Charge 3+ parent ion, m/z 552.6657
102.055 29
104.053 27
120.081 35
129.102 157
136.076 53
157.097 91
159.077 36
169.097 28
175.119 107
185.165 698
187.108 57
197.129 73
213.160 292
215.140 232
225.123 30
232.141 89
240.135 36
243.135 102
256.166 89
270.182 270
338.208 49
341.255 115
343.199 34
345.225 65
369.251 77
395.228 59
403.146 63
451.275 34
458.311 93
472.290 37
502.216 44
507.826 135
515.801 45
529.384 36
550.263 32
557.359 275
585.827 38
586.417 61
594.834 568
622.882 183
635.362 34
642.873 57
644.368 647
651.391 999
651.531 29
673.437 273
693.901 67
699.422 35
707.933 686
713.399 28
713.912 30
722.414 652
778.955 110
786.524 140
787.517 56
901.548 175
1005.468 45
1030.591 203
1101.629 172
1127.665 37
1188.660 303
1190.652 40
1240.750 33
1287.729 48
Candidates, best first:
1. VLGVVSAEDISKLIGR (99%)
Modified residues: none
Elemental formula: C73H130N20O23
Calculated monoisotopic mass: 1654.9618 Da
Error: +8.1 ppm
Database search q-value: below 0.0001
Organism: Methanococcus maripaludis
Neutral mass: 1654.975 Da
Residues whose order the peaks leave open: S11-K12
Fragment matches:
  175.12 y1
  232.14 y2
  345.23 y3
  458.31 y4
  673.44 y6
  786.52 y7
  901.55 y8
  451.28 y8 2+
  1030.59 y9
  515.80 y9 2+
  1101.63 y10
  1188.66 y11
  594.83 y11 2+
  1287.73 y12
  644.37 y12 2+
  693.90 y13 2+
  722.41 y14 2+
  778.96 y15 2+
  213.16 b2
  270.18 b3
  369.25 b4
  585.83 y11-H2O 2+
  635.36 y12-H2O 2+
  185.17 a2
  341.26 a4
  129.10 internal-GV-CO
  157.10 internal-GV
  159.08 internal-SA
  169.10 internal-VS-H2O
  187.11 internal-VS
  256.17 internal-GVV
  343.20 internal-GVVS
  403.15 internal-SAED
  102.06 imm. E

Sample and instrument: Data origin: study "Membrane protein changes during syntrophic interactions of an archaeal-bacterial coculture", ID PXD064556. The study's record names Nitratidesulfovibrio vulgaris str. Hildenborough and Methanococcus maripaludis S2. The sample: treatment: monoculture; material: whole cells; medium: CCMA medium, anaerobic, 37 °C; time: stationary phase. Enzyme used for proteolysis: trypsin. The peptide ions were fragmented by HCD; the mass spectrometer was Orbitrap Exploris 480.